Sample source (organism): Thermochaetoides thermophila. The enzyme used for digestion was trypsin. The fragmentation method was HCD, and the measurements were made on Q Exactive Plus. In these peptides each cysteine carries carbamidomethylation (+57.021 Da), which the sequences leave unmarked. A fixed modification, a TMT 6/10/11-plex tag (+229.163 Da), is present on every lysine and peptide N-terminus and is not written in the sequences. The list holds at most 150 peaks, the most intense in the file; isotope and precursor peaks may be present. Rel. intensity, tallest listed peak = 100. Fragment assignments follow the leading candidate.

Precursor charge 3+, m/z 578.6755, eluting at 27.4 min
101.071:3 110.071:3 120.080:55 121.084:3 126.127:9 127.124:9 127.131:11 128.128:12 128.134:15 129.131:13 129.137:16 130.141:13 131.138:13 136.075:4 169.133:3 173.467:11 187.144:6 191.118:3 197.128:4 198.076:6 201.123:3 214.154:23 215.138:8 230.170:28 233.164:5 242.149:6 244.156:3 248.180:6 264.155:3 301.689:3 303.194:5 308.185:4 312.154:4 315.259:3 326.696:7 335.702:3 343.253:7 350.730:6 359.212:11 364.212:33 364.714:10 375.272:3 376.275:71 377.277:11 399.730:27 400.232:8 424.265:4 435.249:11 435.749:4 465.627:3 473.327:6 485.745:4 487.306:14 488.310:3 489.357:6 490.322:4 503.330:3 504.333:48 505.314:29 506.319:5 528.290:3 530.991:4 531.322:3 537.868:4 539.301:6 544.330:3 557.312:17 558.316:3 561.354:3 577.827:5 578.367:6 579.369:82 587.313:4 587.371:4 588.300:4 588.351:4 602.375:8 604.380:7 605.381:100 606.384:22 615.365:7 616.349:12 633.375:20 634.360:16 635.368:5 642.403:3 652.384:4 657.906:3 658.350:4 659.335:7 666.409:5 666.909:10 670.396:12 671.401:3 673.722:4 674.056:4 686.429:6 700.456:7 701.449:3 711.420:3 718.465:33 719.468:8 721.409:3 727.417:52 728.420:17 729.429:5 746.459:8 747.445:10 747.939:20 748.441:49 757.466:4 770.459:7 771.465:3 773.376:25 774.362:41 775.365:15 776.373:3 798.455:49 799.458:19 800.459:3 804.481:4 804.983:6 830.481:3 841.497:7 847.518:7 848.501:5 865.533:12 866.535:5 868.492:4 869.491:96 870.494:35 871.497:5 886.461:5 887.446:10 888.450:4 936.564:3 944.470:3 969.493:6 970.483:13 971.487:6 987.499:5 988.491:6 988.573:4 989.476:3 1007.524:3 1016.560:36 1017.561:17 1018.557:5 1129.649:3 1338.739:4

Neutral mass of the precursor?
1733.005 Da = 3 × (m/z − 1.00728).

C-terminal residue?
Lysine, i.e. K.

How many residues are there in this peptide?
12 residues.

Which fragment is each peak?
376.275 -> y1 +K; 504.333 -> y2 +Q; 605.381 -> y3 +T; 303.194 -> y3 2+; 718.465 -> y4 +L; 865.533 -> y5 +F; 936.564 -> y6 +A; 359.212 -> b1 +E; 557.312 -> b3 +PT; 670.396 -> b4 +I; 727.417 -> b5 +G; 798.455 -> b6 +A; 869.491 -> b7 +A; 1016.560 -> b8 +F; 1129.649 -> b9 +L; 487.306 -> y2-NH3; 244.156 -> y2-NH3 2+; 587.371 -> y3-H2O; 588.351 -> y3-NH3; 700.456 -> y4-H2O; 350.730 -> y4-H2O 2+; 847.518 -> y5-H2O; 848.501 -> y5-NH3; 424.265 -> y5-H2O 2+; 539.301 -> b3-H2O; 652.384 -> b4-H2O; 642.403 -> a4; 770.459 -> a6; 841.497 -> a7; 187.144 -> internal-TI-CO; 197.128 -> internal-TI-H2O; 215.138 -> internal-TI; 242.149 -> internal-IGA; 101.071 -> imm Q; 120.080 -> imm F; 230.170 -> intact tag; 126.127 -> reporter; 127.124 -> reporter; 127.131 -> reporter; 128.128 -> reporter; 128.134 -> reporter; 129.131 -> reporter; 129.137 -> reporter; 130.141 -> reporter; 131.138 -> reporter; 121.084 -> imm F isotope; 377.277 -> y1 isotope; 488.310 -> y2-NH3 isotope; 558.316 -> b3 isotope; 606.384 -> y3 isotope; 671.401 -> b4 isotope; 719.468 -> y4 isotope; 728.420 -> b5 isotope; 729.429 -> b5 2nd isotope; 771.465 -> a6 isotope; 799.458 -> b6 isotope; 800.459 -> b6 2nd isotope; 866.535 -> y5 isotope; 870.494 -> b7 isotope; 871.497 -> b7 2nd isotope; 1017.561 -> b8 isotope; 1018.557 -> b8 2nd isotope

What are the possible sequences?
EPTIGAAFLTQK
Confidence: 0.99
Not ruled out: -

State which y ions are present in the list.
y1, y2, y3, y4, y5 and y6.

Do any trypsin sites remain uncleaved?
Missed sites: 0.

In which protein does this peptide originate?
Vacuolar protein sorting-associated protein 21-like protein (CTHT_0070620, G0SHN0, Chaetomium thermophilum), residues 42 to 53.

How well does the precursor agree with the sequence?
The deviation from the calculated m/z of 578.6782 is -4.7 ppm.